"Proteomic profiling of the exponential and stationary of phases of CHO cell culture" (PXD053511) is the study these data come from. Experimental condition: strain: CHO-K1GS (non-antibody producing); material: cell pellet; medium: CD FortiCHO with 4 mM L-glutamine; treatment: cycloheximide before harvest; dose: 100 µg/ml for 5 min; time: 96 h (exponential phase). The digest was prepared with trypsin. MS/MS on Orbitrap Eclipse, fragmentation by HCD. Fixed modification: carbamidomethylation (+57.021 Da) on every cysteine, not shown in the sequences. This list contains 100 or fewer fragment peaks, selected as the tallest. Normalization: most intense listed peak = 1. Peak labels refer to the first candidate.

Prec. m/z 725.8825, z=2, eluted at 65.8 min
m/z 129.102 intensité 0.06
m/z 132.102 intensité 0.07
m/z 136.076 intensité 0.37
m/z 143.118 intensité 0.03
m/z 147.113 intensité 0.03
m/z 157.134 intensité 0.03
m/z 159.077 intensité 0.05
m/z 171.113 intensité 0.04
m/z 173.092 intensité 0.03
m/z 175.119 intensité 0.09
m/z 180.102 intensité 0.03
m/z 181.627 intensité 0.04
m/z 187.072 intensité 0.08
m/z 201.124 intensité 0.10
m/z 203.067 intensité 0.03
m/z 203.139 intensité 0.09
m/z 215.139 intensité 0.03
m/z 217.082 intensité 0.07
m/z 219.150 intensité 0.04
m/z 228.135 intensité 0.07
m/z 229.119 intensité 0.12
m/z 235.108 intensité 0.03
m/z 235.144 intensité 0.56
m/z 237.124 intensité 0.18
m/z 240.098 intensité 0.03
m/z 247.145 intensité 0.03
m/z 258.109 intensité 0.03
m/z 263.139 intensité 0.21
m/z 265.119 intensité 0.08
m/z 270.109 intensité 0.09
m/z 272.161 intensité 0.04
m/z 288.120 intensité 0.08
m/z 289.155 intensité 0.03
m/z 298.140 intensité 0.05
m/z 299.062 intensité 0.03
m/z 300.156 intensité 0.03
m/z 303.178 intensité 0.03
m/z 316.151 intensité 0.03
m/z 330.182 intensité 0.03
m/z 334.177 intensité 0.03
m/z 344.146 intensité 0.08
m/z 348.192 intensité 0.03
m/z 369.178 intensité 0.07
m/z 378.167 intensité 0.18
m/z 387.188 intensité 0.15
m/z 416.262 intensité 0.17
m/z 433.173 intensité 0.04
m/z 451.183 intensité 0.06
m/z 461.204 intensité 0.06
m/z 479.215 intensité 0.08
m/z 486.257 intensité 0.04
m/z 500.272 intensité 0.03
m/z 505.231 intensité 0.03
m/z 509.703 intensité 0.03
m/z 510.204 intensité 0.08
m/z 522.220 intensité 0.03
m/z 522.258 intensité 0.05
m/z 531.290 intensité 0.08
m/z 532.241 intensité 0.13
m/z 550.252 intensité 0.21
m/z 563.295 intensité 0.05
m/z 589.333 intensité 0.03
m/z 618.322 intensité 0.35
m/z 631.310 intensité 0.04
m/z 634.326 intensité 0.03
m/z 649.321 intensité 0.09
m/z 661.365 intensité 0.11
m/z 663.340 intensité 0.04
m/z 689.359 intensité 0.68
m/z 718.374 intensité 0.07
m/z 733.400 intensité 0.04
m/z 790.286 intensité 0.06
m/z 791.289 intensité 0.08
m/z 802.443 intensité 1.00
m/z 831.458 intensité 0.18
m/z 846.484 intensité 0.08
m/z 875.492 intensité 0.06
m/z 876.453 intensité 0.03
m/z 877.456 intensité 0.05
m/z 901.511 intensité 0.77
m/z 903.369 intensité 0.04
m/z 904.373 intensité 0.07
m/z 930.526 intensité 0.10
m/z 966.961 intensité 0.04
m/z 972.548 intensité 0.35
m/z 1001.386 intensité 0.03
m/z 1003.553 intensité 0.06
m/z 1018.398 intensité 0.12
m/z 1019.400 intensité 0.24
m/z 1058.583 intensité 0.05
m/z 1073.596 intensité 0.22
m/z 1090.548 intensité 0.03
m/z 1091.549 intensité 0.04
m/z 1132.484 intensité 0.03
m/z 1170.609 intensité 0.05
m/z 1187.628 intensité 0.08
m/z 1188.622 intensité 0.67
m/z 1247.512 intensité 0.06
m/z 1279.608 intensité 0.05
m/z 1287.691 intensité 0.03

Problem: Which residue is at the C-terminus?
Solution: The residue is arginine (R).

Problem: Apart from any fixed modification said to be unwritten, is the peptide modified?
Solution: No modification to report.

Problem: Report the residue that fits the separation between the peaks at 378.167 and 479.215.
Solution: It works out to 101.048, which fits threonine (T) (residue mass 101.048).

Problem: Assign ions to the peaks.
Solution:
imm(Y) 136.076
internal AV-CO 143.118
internal AS 159.077
internal AV 171.113
internal TA 173.092
y1 175.119
internal DL-CO 201.124
internal SD 203.067
internal DT 217.082
internal DL 229.119
a2 235.144
b2 263.139
internal DTA-H2O 270.109
internal TAV 272.161
internal DTA 288.120
internal VDT-H2O 298.140
y2 303.178
internal VDT 316.151
b3 378.167
internal VDTA 387.188
y3 416.262
b4-H2O 461.204
b4 479.215
a5 522.258
y4 531.290
b5-H2O 532.241
b5 550.252
y5 618.322
b6-H2O 631.310
b6 649.321
y6 689.359
y7 802.443
y8 901.511
y9 972.548
y10 1073.596
y11-H2O 1170.609
y11 1188.622
y12 1287.691

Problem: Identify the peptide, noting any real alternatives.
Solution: YVDTAVLASDLQR, firm

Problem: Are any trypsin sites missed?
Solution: None were missed.

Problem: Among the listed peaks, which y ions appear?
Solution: y1, y2, y3, y4, y5, y6, y7, y8, y9, y10, y11 and y12.

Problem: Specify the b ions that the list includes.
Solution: b2, b3, b4, b5 and b6.